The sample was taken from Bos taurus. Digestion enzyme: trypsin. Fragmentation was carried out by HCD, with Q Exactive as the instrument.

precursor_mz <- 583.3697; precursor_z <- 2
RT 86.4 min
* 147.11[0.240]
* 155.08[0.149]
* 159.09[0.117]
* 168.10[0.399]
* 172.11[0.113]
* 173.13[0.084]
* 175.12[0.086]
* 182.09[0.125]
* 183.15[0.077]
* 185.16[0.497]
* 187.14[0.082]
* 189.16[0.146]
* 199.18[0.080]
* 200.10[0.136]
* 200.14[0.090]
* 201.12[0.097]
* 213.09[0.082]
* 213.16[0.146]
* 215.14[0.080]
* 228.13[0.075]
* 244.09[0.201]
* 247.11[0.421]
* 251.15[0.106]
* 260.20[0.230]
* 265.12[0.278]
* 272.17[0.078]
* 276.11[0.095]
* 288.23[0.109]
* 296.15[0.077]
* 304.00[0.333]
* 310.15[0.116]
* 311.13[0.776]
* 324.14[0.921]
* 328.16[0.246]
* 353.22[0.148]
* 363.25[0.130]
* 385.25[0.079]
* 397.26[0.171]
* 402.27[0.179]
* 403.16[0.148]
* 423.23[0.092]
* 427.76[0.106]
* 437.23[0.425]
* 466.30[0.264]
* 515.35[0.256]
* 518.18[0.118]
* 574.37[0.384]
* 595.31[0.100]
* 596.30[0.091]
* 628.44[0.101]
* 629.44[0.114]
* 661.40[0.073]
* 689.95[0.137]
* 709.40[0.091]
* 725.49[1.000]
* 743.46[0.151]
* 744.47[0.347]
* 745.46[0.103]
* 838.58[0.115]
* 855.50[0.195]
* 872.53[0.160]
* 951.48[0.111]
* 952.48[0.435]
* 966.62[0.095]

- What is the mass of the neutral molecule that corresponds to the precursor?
  Multiplying (m/z − 1.00728) by 2 gives a neutral mass of 1164.725 Da.

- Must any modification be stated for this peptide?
  No modifications to list.

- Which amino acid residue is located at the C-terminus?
  Residue: lysine (K).

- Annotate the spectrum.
  y_1 +K (147.11), y_2 +I (260.20), y_5 +AAI (515.35), y_6 +L (628.44), y_7 +P (725.49), y_7²⁺ (363.25), y_8 +I (838.58), y_9 +Q (966.62), b_2 +QA (200.10), b_3 +Q (328.16), b_2-H2O (182.09), b_3-H2O (310.15), b_3-NH3 (311.13), b_4-H2O (423.23), a_2 (172.11), precursor-H2O²⁺ (574.37), internal-PLAA (353.22), internal-PLAAI (466.30)

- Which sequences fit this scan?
  QAQIPLAAIIK
How sure: 0.99
Other contenders: nothing close